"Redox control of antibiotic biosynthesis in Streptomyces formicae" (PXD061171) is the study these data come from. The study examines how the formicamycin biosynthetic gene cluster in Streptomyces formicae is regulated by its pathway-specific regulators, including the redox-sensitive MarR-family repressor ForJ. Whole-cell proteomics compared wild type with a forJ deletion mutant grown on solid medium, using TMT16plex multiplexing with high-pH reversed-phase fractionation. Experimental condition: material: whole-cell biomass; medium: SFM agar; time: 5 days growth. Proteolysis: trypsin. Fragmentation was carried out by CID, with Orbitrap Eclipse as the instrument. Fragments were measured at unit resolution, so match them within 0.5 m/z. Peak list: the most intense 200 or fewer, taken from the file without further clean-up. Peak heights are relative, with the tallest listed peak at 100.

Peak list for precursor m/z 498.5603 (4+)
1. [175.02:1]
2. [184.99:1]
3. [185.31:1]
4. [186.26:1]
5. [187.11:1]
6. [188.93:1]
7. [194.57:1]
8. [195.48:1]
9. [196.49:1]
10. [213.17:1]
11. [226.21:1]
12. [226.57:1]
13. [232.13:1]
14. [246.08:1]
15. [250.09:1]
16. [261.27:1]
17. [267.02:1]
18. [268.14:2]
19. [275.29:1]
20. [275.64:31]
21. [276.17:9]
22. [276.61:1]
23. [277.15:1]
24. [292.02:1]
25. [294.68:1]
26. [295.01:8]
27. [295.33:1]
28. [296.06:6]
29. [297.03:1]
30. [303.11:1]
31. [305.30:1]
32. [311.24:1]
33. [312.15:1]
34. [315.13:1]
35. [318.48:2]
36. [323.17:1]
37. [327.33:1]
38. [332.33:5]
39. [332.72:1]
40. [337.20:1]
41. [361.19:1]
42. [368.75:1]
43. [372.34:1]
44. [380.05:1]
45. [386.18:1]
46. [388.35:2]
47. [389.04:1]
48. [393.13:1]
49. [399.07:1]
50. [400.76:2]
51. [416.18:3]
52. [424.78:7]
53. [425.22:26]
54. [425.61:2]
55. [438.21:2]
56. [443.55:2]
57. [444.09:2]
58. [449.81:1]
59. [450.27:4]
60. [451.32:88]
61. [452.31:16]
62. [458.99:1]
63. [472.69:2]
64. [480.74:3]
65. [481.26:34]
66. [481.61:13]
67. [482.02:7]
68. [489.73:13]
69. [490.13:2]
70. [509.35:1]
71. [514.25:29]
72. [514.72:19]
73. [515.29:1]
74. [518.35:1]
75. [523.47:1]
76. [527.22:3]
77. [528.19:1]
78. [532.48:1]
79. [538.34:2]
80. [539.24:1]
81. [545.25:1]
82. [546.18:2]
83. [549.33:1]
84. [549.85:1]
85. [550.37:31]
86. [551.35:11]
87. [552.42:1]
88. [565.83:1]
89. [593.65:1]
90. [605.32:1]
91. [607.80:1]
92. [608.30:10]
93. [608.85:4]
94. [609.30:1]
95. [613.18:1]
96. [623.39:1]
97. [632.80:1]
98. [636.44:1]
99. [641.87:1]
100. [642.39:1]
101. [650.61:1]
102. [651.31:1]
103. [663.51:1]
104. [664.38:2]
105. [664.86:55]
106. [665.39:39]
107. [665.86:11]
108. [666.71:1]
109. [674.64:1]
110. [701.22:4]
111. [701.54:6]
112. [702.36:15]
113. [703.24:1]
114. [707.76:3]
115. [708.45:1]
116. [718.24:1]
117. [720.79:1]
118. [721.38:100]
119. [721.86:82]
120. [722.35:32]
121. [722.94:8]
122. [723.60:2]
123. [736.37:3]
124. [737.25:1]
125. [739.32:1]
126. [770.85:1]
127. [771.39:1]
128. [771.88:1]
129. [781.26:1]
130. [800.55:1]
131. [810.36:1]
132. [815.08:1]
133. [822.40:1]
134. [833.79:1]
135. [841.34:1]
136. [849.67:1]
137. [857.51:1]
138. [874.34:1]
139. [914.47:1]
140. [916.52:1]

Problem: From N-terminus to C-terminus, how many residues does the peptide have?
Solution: Number of residues: 12.

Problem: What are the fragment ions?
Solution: y1 +K[TMTpro] at 451.32; y2 +V at 550.37; y2 2+ at 275.64; y3 2+ +L at 332.33; b8 2+ at 608.30; b9 2+ +L at 664.86; b10 2+ +L at 721.38; a2 at 481.26; y1 13C at 452.31; y2 13C at 551.35

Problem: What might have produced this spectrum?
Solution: [TMTpro]-GFLEHVDLLLVK[TMTpro] 99%

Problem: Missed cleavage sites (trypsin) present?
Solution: No site was missed.

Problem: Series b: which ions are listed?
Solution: b8, b9 and b10.

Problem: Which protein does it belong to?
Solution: Large ribosomal subunit protein bL25 (rplY, A0ABY3WYJ4), residues 83 to 94.

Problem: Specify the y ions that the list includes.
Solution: y1, y2 and y3.